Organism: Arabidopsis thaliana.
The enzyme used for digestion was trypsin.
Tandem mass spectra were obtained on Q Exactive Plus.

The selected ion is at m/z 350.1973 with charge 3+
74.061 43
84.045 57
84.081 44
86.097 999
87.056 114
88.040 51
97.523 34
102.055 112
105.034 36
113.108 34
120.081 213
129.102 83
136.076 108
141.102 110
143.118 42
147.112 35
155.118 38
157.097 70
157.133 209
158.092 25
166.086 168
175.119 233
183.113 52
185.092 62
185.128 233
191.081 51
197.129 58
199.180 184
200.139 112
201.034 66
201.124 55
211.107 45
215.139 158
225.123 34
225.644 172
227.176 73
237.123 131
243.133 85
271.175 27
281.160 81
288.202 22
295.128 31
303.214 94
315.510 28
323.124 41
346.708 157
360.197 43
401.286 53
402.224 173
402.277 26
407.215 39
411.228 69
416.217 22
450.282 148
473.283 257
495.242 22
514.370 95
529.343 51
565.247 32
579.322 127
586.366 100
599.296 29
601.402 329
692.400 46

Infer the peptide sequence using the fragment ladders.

The 3+ precursor at m/z 350.1973 corresponds to a neutral mass of 1047.570 Da.

y series, read from the C-terminus, beginning at water plus a proton (19.018):
y1 175.119: +156.101 = R
y2 303.214: +128.095 = K
y3 450.282: +147.068 = F
y4 579.322: +129.040 = E
y5 692.400: +113.078 = L/I
From the final y ion to the full peptide (MH+): 356.18 = a gap (residues unknown)

Result: (356.18 Da)LEFKR, incomplete where a mass is shown. L is written for L/I.

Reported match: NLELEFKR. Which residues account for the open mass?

356.18: NLE, 356.170 by calculation
Total: 1047.571 Da calculated, 1047.570 Da from the precursor.

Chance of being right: 99%
Assignments:
- 86.097: imm. L/I
- 175.119: y1
- 120.081: imm. F
- 402.224: y6-H2O++
- 225.644: y3++
- 215.139: internal LE-CO
- 346.708: y5++
- 450.282: y3
- 579.322: y4
- 87.056: a1
- 102.055: imm. E
- 200.139: a2
- 303.214: y2
- 243.133: internal LE
- 281.160: y4-H2O++
- 411.228: y6++
- 84.045: imm. E-H2O
- 692.400: y5
- 211.107: b2-NH3
- 84.081: imm. K-NH3
- 225.123: internal LE-H2O
- 599.296: b5
- 158.092: y1-NH3